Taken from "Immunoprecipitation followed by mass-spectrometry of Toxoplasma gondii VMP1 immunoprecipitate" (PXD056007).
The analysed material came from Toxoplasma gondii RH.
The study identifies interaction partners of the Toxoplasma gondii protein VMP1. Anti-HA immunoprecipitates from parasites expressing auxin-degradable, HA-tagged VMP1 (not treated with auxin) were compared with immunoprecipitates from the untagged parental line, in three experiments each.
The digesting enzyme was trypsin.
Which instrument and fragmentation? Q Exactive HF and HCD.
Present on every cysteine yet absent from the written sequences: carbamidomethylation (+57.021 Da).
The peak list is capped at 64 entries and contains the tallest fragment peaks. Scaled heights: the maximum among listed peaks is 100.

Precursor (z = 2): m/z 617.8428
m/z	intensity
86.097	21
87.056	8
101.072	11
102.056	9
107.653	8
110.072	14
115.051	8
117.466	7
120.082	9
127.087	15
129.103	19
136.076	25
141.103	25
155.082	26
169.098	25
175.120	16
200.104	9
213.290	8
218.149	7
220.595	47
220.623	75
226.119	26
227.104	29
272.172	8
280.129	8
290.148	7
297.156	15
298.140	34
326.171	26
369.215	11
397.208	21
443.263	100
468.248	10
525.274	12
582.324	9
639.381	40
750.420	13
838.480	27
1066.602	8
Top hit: APEVAQPVPQAK
Probability correct: 99%
Modified residues: none; Formula: C55H91N15O17; Intensity explained: 61%; Backbone bonds with an ion: 8 of 11; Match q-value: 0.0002; Source protein: Alpha-galactosidase (BN1205_058220, B9QIJ3); Position in protein: 615-626; Protein's organism: Toxoplasma gondii; Measured neutral mass: 1233.671 Da; Order not shown by the fragments: P7-V8, P9-Q10, A11-K12
Annotation:
y4+: 443.26
y6+: 639.38
b3+: 298.14
internal-PE: 227.10
y8+: 838.48
internal-QP: 226.12
internal-PEV: 326.17
a2+: 141.10
b2+: 169.10
b4+: 397.21
y1-H2O+: 129.10
internal-AQP: 297.16
y7-NH3+: 750.42
imm Q: 101.07
a4+: 369.22
b5+: 468.25
internal-AQ: 200.10
imm E: 102.06
y11++: 582.32
y10+: 1066.60
b3-H2O+: 280.13
y2+: 218.15